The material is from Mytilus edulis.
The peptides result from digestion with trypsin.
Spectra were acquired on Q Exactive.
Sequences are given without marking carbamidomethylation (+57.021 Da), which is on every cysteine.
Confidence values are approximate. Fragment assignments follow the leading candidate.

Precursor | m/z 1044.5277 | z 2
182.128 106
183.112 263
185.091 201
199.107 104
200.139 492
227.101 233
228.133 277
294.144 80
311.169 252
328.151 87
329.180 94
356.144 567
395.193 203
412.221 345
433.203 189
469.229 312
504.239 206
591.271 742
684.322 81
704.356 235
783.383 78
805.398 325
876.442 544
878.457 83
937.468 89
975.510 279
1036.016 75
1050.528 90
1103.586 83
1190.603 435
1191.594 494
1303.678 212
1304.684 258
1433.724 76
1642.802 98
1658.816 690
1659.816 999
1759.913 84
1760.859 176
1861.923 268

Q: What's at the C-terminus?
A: Lysine, i.e. K.

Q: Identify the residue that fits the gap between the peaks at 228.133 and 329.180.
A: The spacing of 101.047 matches threonine (T), whose residue mass is 101.048.

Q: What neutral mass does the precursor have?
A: 2087.041 Da. Working: subtract the proton mass 1.00728 from the m/z, then multiply by 2.

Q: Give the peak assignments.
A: y(16) iso1 (1659.816), y(6) (591.271), y(16) (1658.816), int(PEE) (356.144), y(9) (876.442), a(2) (200.139), y(12) (1190.603), b(4)-H2O (412.221), y(8) (805.398), int(PEEI) (469.229), y(10) (975.510), b(2) (228.133), y(13) iso1 (1304.684), b(3)-H2O (311.169), y(7) (704.356), int(PE) (227.101), y(13) (1303.678), y(5) (504.239), y(4) (433.203), int(TP) (199.107), b(3) (329.180), int(TPE) (328.151), int(PEEISQ) (684.322), p-NH3²⁺ (1036.016)

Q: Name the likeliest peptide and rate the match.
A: QVTTPEEISQVATISANGDK, probability 0.99

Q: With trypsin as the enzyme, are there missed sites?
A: Zero missed sites.

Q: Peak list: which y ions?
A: y4, y5, y6, y7, y8, y9, y10, y12, y13 and y16.

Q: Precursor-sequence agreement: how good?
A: By calculation the m/z is 1044.5264, which means an error of +1.2 ppm.

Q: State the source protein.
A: Heat shock protein 60 (MEDL_10529, A0A8S3QF81), residues 184 to 203.